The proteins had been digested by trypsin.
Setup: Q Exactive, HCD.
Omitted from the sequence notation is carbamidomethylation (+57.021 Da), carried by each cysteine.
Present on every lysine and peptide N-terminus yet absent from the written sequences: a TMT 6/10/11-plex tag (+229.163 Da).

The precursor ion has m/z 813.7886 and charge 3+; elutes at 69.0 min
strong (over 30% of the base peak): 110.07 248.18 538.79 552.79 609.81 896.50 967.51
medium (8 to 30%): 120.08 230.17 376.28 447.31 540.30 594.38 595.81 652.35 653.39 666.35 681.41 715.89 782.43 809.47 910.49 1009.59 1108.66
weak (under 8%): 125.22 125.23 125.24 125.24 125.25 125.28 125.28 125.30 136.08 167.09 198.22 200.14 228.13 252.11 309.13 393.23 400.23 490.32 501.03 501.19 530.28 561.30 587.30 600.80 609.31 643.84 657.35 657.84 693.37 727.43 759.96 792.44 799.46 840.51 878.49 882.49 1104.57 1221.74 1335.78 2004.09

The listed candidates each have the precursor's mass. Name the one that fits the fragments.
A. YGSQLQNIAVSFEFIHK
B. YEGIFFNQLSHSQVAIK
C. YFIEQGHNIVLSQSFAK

Result: C, YFIEQGHNIVLSQSFAK. b and y ions with a match: 2 for A, 3 for B and 21 for C.

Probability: 99%
Fragment annotation: 110.07 = imm H, 120.08 = imm F, 136.08 = imm Y, 200.14 = internal NI-CO, 228.13 = internal NI, 230.17 = cleaved tag, 252.11 = internal HN, 309.13 = internal GHN, 376.28 = y_1, 393.23 = b_1, 447.31 = y_2, 540.30 = b_2, 552.79 = b_7++, 594.38 = y_3, 600.80 = b_8-H2O++, 609.81 = b_8++, 653.39 = b_3, 657.35 = b_9-H2O++, 657.84 = b_9-NH3++, 666.35 = b_9++, 681.41 = y_4, 715.89 = b_10++, 782.43 = b_4, 792.44 = y_5-NH3, 809.47 = y_5, 878.49 = y_6-H2O, 882.49 = a_5, 896.50 = y_6, 910.49 = b_5, 967.51 = b_6, 1009.59 = y_7, 1104.57 = b_7, 1108.66 = y_8, 1221.74 = y_9, 1335.78 = y_10